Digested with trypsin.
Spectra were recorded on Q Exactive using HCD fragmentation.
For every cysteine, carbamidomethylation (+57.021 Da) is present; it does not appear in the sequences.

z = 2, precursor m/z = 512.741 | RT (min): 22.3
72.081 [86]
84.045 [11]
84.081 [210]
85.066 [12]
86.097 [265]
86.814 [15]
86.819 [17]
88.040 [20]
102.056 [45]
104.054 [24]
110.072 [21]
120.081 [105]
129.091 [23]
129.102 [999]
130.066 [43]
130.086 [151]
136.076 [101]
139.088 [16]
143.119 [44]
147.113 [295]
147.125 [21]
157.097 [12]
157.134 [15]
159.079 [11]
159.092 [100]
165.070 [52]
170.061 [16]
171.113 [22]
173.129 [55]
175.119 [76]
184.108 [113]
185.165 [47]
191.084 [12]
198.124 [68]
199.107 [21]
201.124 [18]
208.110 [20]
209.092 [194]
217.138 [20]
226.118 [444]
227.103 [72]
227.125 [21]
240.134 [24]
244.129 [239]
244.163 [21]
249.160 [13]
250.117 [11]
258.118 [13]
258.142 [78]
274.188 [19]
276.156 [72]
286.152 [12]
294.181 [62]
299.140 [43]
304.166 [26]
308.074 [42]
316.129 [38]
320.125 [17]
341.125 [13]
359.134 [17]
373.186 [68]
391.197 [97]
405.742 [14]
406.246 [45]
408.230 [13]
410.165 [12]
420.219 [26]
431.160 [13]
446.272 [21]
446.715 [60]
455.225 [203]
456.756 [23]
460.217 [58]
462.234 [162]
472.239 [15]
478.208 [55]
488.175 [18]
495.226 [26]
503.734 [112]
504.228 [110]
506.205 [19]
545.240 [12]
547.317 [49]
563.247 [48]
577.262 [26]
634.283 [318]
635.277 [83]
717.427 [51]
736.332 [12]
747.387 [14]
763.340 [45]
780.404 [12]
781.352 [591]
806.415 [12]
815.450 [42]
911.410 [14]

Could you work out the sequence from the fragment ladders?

For the precursor at m/z 512.741 in charge state 2+, the neutral mass is 1023.467 Da.

From the C-terminus, the y series, with water plus one proton (19.018) as its origin:
y1 147.113: +128.095 = K
y2 276.156: +129.043 = E
y3 462.234: +186.078 = W
y4 577.262: +115.028 = D
y5 634.283: +57.021 = G
y6 781.352: +147.069 = F
Gap from the last y ion to MH+: 243.12 = perhaps D + K, or R + S (order unknown)

b ladder, read from the N-terminal end, beginning with a proton (1.007):
b2 244.129: +243.122 = perhaps D + K, or R + S (order unknown)
b3 391.197: +147.068 = F
b5 563.247: +172.050 = perhaps D + G (order unknown)
From the final b ion to the full peptide (MH+, water subtracted): 443.22 = a gap (residues unknown)

That gives [243.122]FGDWEK; these steps do not settle the rest.

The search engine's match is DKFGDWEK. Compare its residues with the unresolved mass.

DK accounts for the 243.122 gap (calc. 243.122).
Whole peptide: calculated 1023.466 Da, measured 1023.467.

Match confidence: 99%
Explained peaks: 147.113: y1 | 276.156: y2 | 462.234: y3 | 577.262: y4 | 634.283: y5 | 781.352: y6 | 455.225: y7++ | 244.129: b2 | 391.197: b3 | 563.247: b5 | 129.102: y1-H2O | 130.086: y1-NH3 | 258.142: y2-H2O | 763.340: y6-H2O | 446.715: y7-NH3++ | 226.118: b2-H2O | 227.103: b2-NH3 | 373.186: b3-H2O | 545.240: b5-H2O | 88.040: a1 | 503.734: precursor-H2O++ | 504.228: precursor-NH3++ | 316.129: int(WE) | 320.125: int(FGD) | 359.134: int(GDW) | 488.175: int(GDWE) | 506.205: int(FGDW) | 84.045: Imm-E-H2O | 84.081: Imm-K-NH3 | 102.056: Imm-E | 120.081: Imm-F | 159.092: Imm-W